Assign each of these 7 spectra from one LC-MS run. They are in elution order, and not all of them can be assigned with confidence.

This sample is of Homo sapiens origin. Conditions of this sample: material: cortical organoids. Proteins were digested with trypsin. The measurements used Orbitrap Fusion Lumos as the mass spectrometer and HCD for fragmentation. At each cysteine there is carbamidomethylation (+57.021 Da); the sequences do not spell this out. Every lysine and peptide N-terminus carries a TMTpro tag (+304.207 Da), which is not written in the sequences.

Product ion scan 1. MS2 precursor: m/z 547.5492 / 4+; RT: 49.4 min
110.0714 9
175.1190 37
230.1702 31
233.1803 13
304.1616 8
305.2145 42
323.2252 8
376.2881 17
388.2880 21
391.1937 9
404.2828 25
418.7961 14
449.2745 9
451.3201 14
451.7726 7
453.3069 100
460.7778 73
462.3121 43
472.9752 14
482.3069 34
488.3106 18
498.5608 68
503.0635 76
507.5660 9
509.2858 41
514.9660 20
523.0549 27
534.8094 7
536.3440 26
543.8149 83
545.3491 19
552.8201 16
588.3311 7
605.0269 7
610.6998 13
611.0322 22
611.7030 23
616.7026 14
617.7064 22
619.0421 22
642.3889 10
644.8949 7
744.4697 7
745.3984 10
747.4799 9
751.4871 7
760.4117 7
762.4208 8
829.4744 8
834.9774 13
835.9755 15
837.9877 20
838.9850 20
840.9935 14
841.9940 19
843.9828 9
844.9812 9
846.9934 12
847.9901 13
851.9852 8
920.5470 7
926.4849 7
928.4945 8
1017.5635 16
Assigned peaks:
  453.3069 b3-H3PO4 2+
  543.8149 y7-H3PO4 2+
  460.7778 y5 2+
  305.2145 intact tag
  175.1190 y1
  523.0549 p-H3PO4 4+
  404.2828 b1
  376.2881 a1
  418.7961 b2 2+
  391.1937 y3
  304.1616 y2
  451.7726 y5-H2O 2+
  920.5470 y5
Candidate peptides:
1. VKS(ph)PS(ph)PKSER 99%
Formula: C71[13C]21H160N18[15N]6O31P2
Cleavages seen: 6 of 9
Precursor neutral mass: 2186.168 Da

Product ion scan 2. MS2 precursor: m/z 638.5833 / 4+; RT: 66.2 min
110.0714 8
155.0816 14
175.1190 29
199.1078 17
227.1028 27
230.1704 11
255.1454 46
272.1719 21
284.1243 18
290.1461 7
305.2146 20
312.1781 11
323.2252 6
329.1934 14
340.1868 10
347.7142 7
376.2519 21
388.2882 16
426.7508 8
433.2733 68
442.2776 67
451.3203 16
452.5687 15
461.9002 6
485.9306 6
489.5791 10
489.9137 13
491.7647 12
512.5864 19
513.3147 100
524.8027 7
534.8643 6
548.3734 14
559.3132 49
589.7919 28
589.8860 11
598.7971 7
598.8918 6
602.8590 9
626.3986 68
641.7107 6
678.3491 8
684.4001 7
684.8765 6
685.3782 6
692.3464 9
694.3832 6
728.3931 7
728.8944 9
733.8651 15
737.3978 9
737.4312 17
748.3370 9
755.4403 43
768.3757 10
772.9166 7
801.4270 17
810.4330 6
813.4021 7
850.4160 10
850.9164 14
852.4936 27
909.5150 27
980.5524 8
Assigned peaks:
  513.3147 y5
  433.2733 b2
  626.3986 y6
  442.2776 y4
  559.3132 b9-H3PO4 2+
  255.1454 y2-NH3
  755.4403 b6
  175.1190 y1
  227.1028 internal PE
  852.4936 y8
  909.5150 y9
  272.1719 y2
  376.2519 b1
  305.2146 intact tag
  284.1243 internal GPE
  199.1078 internal PE-CO
  737.4312 b6-H2O
  801.4270 b15-H3PO4 2+
  733.8651 b12-H2O 2+
  155.0816 internal GP
  850.9164 b15 2+ isotope
  850.4160 b15 2+
  340.1868 internal PEL
  737.3978 b13-H3PO4 2+
  692.3464 b11 2+
  110.0714 imm(H)
  980.5524 y10
  426.7508 y8 2+
  524.8027 b8 2+
  684.4001 b5
  772.9166 b14-H3PO4 2+
  461.9002 b11 3+
Candidate peptides:
1. AGPPGAHRS(ph)PATSAGPELAGLPR 98%
Formula: C101[13C]7H177N32[15N]2O35P
Cleavages seen: 14 of 22
Precursor neutral mass: 2550.304 Da

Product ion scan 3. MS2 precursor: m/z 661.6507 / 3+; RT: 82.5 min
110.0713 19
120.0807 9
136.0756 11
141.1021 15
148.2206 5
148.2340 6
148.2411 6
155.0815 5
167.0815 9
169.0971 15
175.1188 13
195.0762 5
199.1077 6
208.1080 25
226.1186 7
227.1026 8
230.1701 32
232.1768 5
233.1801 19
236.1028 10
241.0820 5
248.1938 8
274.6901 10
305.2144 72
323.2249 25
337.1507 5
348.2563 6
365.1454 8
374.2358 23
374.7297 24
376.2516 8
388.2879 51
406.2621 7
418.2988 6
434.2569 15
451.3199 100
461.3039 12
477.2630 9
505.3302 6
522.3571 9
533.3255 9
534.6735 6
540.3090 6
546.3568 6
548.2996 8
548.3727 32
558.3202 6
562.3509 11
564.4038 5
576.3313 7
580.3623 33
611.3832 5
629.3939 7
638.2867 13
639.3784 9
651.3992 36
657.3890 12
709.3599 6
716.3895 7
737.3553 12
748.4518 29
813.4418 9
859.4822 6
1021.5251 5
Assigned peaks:
  451.3199 y1
  305.2144 intact tag
  651.3992 y3
  580.3623 y2
  748.4518 y4
  374.7297 y4 2+
  638.2867 b3-H2O
  737.3553 b4-H2O
  657.3890 b4-H3PO4
  562.3509 y2-H2O
  859.4822 y5-H2O
  558.3202 b3-H3PO4
Candidate peptides:
1. S(ph)PSVSS(ph)PEPAEK 70%
2. S(ph)PSVS(ph)SPEPAEK 25%
Precursor neutral mass: 1981.930 Da

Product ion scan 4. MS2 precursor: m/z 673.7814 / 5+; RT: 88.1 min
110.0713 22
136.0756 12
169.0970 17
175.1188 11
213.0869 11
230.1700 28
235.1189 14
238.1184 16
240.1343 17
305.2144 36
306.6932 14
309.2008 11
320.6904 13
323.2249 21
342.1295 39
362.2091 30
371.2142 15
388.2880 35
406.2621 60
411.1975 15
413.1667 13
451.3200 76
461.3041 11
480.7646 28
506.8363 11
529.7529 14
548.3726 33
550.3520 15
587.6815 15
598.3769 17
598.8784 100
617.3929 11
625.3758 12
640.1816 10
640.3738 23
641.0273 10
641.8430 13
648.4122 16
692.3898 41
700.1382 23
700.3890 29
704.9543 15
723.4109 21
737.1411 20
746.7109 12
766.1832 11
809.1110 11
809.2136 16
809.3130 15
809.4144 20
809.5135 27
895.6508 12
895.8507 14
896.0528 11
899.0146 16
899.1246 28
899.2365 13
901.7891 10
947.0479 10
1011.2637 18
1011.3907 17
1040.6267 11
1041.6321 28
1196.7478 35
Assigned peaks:
  598.8784 y5 2+
  451.3200 y1
  406.2621 b1
  305.2144 intact tag
  1196.7478 y5
  362.2091 b4-H3PO4 2+
  640.3738 b3
  110.0713 imm(H)
  723.4109 b4-H3PO4
  737.1411 y12 3+
  648.4122 y6 2+
  704.9543 y7 2+
  550.3520 y4 2+
  411.1975 b4 2+
  529.7529 b7-H3PO4 2+
  320.6904 b3 2+
  617.3929 internal PKS
  506.8363 y3 2+
Candidate peptides:
1. TPHT(ph)PGT(ph)PKSAILVPSEKK 95%
Formula: C121[13C]28H252N28[15N]8O45P2
Cleavages seen: 10 of 18
Precursor neutral mass: 3363.871 Da

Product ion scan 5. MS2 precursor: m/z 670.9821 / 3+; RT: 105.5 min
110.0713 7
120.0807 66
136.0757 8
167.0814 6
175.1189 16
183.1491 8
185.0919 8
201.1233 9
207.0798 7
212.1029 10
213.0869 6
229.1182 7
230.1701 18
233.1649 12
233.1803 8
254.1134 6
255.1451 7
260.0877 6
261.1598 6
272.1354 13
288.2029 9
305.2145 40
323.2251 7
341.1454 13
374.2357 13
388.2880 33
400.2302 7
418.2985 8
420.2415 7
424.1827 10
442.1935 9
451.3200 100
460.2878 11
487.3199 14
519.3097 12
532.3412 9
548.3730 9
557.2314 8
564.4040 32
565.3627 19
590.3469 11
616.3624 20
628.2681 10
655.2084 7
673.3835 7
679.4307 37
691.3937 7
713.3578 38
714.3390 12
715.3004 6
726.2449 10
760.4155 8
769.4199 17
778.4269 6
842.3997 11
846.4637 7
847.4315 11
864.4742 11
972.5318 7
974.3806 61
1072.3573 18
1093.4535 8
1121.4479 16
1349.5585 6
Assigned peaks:
  120.0807 imm(F)
  305.2145 intact tag
  175.1189 y1
  847.4315 y7-H3PO4
  288.2029 y2
  532.3412 b2
  418.2985 b1
Candidate peptides:
1. LNSSGSSEDS(ph)FVEIR 35%
2. LNS(ph)SGSSEDSFVEIR 25%
3. LNSS(ph)GSSEDSFVEIR 15%
4. LNSSGS(ph)SEDSFVEIR 10%
Precursor neutral mass: 2009.924 Da

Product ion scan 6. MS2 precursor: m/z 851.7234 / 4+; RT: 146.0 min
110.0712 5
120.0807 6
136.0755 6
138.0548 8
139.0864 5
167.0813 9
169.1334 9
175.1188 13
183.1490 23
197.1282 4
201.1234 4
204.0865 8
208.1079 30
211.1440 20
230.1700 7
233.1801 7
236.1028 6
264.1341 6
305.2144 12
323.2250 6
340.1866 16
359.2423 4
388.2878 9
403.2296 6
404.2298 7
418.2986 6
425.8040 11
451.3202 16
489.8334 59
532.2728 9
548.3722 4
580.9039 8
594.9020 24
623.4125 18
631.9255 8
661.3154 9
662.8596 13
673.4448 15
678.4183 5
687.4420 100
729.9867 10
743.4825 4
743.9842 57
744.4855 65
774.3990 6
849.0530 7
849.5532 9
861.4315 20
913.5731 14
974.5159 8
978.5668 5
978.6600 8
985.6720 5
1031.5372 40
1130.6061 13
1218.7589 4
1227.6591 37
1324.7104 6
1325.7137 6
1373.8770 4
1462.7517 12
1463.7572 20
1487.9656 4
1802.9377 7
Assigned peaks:
  687.4420 b7 2+
  744.4855 b8 2+ isotope
  489.8334 b3 2+
  743.9842 b8 2+
  1031.5372 y9
  1227.6591 y11
  594.9020 b5 2+
  183.1490 internal PI-CO
  861.4315 y7
  211.1440 internal PI
  623.4125 b6 2+
  340.1866 internal PLE
  913.5731 b11 2+
  1130.6061 y10
  662.8596 y12 2+
  175.1188 y1
  305.2144 intact tag
  425.8040 b2 2+
  532.2728 y4
  169.1334 internal PV-CO
  849.5532 b10 2+ isotope
  661.3154 y5
  974.5159 y8
  978.6600 b3
  849.0530 b10 2+
  418.2986 b1
  403.2296 y3
  1325.7137 y12 isotope
  1324.7104 y12
  774.3990 y6
  201.1234 internal LS
  1373.8770 b7
  197.1282 internal PV
Candidate peptides:
1. LKQPIGQIPLESS(ph)PPVGLSIEEVER 85%
2. LKQPIGQIPLES(ph)SPPVGLSIEEVER 15%
Formula: C137[13C]14H254N33[15N]4O48P
Cleavages seen: 20 of 24
Precursor neutral mass: 3402.864 Da

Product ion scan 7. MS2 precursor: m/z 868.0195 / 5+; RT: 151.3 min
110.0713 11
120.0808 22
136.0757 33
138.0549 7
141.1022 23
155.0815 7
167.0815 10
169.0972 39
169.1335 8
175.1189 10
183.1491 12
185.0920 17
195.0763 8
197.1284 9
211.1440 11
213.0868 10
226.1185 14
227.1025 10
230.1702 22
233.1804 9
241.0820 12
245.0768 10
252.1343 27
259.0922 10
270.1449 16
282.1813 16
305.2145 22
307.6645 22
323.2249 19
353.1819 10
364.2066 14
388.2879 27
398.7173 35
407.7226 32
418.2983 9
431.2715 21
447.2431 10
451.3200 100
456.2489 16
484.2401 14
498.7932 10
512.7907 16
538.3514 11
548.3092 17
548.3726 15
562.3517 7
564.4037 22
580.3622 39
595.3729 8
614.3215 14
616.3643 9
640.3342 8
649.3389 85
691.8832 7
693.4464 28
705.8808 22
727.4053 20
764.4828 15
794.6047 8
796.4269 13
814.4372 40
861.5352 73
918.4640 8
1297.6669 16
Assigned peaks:
  451.3200 y1
  649.3389 b10 2+
  861.5352 y5
  814.4372 b5
  580.3622 y2
  169.0972 internal PA
  398.7173 b5-H2O 2+
  136.0757 imm(Y)
  407.7226 b5 2+
  693.4464 y3
  252.1343 internal PAT-H2O
  141.1022 internal PA-CO
  305.2145 intact tag
  705.8808 b11 2+
  307.6645 b3 2+
  431.2715 y5 2+
  727.4053 b4
  548.3092 b8 2+
  185.0920 internal SP
  512.7907 b7 2+
  270.1449 internal PAT
  1297.6669 b10
  456.2489 b6 2+
  282.1813 internal PLA
  764.4828 y4
  364.2066 b4 2+
  614.3215 b3
  484.2401 internal PLASD
  796.4269 b5-H2O
  183.1491 internal PL-CO
  110.0713 imm(H)
  211.1440 internal PL
  167.0815 internal SP-H2O
  245.0768 internal DE
  447.2431 b6-H2O 2+
  616.3643 y9 2+
  640.3342 b10-H2O 2+
  562.3517 y2-H2O
Candidate peptides:
1. GHDLSPLASDILTNTS(ph)GSM(ox)DEGDDYLPATTPALEK 20%
2. GHDLSPLASDILTNTSGS(ph)M(ox)DEGDDYLPATTPALEK 20%
3. GHDLSPLASDILTNTSGSM(ox)DEGDDY(ph)LPATTPALEK 15%
4. GHDLSPLASDILTNT(ph)SGSM(ox)DEGDDYLPATTPALEK 15%
Precursor neutral mass: 4335.061 Da